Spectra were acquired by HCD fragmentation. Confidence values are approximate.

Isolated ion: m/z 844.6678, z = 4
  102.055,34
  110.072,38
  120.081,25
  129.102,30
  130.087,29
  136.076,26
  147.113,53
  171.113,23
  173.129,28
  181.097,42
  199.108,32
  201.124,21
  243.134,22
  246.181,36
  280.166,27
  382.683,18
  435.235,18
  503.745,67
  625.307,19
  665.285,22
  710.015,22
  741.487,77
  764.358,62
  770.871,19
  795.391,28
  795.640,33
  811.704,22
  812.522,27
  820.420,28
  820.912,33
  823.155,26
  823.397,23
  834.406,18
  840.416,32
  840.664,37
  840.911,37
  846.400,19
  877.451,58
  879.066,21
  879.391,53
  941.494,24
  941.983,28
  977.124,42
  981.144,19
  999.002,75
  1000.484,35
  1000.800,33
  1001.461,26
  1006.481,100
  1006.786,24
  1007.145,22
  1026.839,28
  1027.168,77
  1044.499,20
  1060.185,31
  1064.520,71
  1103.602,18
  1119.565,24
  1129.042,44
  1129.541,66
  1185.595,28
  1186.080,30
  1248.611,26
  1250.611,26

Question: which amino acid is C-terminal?
K, lysine.

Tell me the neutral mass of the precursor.
Evaluating 4 × (m/z − 1.00728) gives 3374.642 Da.

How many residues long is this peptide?
The peptide has 29 residues.

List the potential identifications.
PTVHDDVLELEMDELNRHEC[Carbamidomethyl]MAPLTALVK
Chance of being right: 99%

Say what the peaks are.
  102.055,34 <imm. E>
  110.072,38 <imm. H>
  120.081,25 <?>
  129.102,30 <y1-H2O>
  130.087,29 <y1-NH3>
  136.076,26 <?>
  147.113,53 <y1>
  171.113,23 <a2>
  173.129,28 <int TV-CO>
  181.097,42 <b2-H2O>
  199.108,32 <b2>
  201.124,21 <int TV>
  243.134,22 <int LE>
  246.181,36 <y2>
  280.166,27 <b3-H2O>
  382.683,18 <b7++>
  435.235,18 <b4>
  503.745,67 <b9++>
  625.307,19 <?>
  665.285,22 <b6>
  710.015,22 <y18+++>
  741.487,77 <y7>
  764.358,62 <b7>
  770.871,19 <?>
  795.391,28 <?>
  795.640,33 <?>
  811.704,22 <b20+++>
  812.522,27 <y8>
  820.420,28 <y14++>
  820.912,33 <?>
  823.155,26 <?>
  823.397,23 <?>
  834.406,18 <?>
  840.416,32 <p-NH3++++>
  840.664,37 <p-NH3++++ M+1>
  840.911,37 <p-NH3++++ M+2>
  846.400,19 <?>
  877.451,58 <b8>
  879.066,21 <b22+++>
  879.391,53 <?>
  941.494,24 <y16++>
  941.983,28 <?>
  977.124,42 <?>
  981.144,19 <y25+++>
  999.002,75 <y17++>
  1000.484,35 <?>
  1000.800,33 <?>
  1001.461,26 <?>
  1006.481,100 <b9>
  1006.786,24 <?>
  1007.145,22 <?>
  1026.839,28 <y26+++>
  1027.168,77 <y26+++ M+1>
  1044.499,20 <?>
  1060.185,31 <?>
  1064.520,71 <y18++>
  1103.602,18 <y10>
  1119.565,24 <b10>
  1129.042,44 <y19++>
  1129.541,66 <y19++ M+1>
  1185.595,28 <y20++>
  1186.080,30 <?>
  1248.611,26 <b11>
  1250.611,26 <?>

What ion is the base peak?
Assignment for m/z 1006.481: b9, i.e. the first 9 residues (PTVHDDVLE), charge 1+.

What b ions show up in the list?
b2, b4, b6, b7, b8, b9, b10, b11, b20 and b22.

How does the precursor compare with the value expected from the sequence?
The m/z calculates to 844.6650, so the error is +3.3 ppm.

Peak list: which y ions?
y1, y2, y7, y8, y10, y14, y16, y17, y18, y19, y20, y25 and y26.